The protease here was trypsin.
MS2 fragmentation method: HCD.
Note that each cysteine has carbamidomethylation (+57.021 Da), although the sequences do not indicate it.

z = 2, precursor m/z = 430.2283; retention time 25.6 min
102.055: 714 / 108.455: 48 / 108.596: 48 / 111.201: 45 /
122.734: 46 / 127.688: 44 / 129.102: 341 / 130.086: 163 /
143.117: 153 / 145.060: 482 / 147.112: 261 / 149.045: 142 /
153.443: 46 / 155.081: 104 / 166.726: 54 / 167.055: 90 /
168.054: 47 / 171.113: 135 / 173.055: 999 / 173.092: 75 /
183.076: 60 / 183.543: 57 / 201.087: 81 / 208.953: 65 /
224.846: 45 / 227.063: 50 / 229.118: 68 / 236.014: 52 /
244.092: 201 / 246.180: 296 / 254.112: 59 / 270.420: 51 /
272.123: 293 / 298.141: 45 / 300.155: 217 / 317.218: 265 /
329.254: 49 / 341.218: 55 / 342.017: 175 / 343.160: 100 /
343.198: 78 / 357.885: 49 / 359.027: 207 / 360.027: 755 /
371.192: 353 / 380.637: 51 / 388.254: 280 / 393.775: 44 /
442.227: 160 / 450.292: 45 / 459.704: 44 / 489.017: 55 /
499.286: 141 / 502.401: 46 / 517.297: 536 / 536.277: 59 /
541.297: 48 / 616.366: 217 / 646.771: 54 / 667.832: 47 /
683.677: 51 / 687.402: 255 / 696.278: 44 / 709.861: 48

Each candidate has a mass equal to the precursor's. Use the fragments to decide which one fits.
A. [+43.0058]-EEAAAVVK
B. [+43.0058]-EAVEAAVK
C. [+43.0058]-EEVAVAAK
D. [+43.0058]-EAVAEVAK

Choice B, [+43.0058]-EAVEAAVK.

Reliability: 99%
Interpreted peaks: 173.055: b_1, 102.055: E immonium, 517.297: y_5, 145.060: a_1, 371.192: int. AVEA, 129.102: y_1-H2O, 246.180: y_2, 272.123: int. EAA, 388.254: y_4, 317.218: y_3, 147.112: y_1, 687.402: y_7, 300.155: int. AVE, 616.366: y_6, 244.092: b_2, 130.086: y_1-NH3, 143.117: int. AV-CO, 499.286: y_5-H2O, 171.113: int. AV, 343.160: b_3, 201.087: int. EA, 173.092: int. EA-CO, 229.118: int. VE, 183.076: int. EA-H2O, 254.112: int. EAA-H2O